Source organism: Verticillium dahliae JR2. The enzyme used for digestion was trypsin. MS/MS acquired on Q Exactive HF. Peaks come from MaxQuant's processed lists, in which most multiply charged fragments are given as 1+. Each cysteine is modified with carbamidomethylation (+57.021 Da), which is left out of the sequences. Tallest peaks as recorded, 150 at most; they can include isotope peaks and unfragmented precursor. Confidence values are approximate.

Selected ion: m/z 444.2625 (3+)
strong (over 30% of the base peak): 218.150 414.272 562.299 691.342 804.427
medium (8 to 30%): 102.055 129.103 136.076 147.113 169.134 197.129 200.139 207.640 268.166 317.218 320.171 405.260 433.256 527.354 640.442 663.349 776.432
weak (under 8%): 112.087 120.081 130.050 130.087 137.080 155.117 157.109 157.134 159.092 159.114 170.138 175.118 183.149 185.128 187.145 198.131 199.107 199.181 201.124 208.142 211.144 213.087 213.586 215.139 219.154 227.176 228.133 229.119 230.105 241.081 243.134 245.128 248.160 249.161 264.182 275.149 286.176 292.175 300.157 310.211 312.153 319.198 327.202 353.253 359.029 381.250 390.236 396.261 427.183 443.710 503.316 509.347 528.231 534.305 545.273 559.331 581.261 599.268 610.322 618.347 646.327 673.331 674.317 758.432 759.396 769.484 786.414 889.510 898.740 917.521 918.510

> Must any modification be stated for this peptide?
No, none.

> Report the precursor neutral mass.
The value is 1329.766 Da, the product of (m/z − 1.00728) and 3.

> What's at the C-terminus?
That is lysine (K).

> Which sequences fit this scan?
- RYLEELLPVAK 0.99

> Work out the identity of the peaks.
414.272,y4
691.342,b5
804.427,b6
218.150,y2
562.299,b4
433.256,b3
527.354,y5
169.134,int PV-CO
197.129,int PV
102.055,immonium E
776.432,a6
268.166,int PVA
207.640,y4++
663.349,a5
129.103,y1-H2O
147.113,y1
640.442,y6
136.076,immonium Y
317.218,y3
320.171,b2
405.260,a3
200.139,y2-H2O
534.305,a4
786.414,b6-H2O
201.124,y2-NH3
130.087,y1-NH3
199.181,int LL-CO
211.144,int LP
215.139,int LE-CO
183.149,int LP-CO
673.331,b5-H2O
219.154,y2 iso1
381.250,int LPVA
396.261,y4-H2O
769.484,y7
292.175,a2
674.317,b5-NH3
545.273,b4-NH3
264.182,y5++
227.176,int LL
310.211,int LPV
243.134,int LE
208.142,y4++ iso1
112.087,immonium R-NH3
137.080,immonium Y iso1
198.131,int PV iso1
159.114,y3++
170.138,int PV-CO iso1